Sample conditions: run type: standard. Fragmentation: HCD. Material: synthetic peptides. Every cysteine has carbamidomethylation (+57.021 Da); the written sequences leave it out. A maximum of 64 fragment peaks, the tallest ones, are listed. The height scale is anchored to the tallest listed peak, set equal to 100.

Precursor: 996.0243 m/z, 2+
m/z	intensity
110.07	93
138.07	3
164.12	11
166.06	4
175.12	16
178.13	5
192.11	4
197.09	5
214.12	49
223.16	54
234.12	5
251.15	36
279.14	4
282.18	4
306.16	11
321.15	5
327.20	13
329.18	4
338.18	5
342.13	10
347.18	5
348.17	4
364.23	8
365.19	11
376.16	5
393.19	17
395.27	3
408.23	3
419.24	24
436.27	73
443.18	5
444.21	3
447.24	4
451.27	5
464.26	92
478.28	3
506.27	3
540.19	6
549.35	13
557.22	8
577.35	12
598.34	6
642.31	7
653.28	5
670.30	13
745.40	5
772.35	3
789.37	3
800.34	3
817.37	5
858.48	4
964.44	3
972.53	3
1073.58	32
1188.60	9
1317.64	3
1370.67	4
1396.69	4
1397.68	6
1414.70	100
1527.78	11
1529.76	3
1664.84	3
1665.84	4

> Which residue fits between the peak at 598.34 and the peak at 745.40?
They sit 147.06 apart, and that matches phenylalanine (F) (residue mass 147.07).

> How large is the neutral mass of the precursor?
The value is 1990.034 Da, the product of (m/z − 1.00728) and 2.

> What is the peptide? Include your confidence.
VNIHIPEDTNLFFLYR (confidence 0.99)

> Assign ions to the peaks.
  175.12 y1 +R
  338.18 y2 +Y
  451.27 y3 +L
  598.34 y4 +F
  745.40 y5 +F
  858.48 y6 +L
  972.53 y7 +N
  1073.58 y8 +T
  1188.60 y9 +D
  1317.64 y10 +E
  1414.70 y11 +P
  1527.78 y12 +I
  1664.84 y13 +H
  214.12 b2 +VN
  327.20 b3 +I
  464.26 b4 +H
  577.35 b5 +I
  321.15 y2-NH3
  1396.69 y11-H2O
  1397.68 y11-NH3
  197.09 b2-NH3
  447.24 b4-NH3
  436.27 a4
  549.35 a5
  223.16 int. IH-CO
  251.15 int. IH
  329.18 int. TNL
  342.13 int. PED
  364.23 int. IHI
  365.19 int. NIH
  408.23 int. LFF
  443.18 int. PEDT
  444.21 int. DTNL
  478.28 int. NIHI
  557.22 int. PEDTN
  670.30 int. PEDTNL
  110.07 Imm-H
  1665.84 y13 M+1

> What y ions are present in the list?
y1, y2, y3, y4, y5, y6, y7, y8, y9, y10, y11, y12 and y13.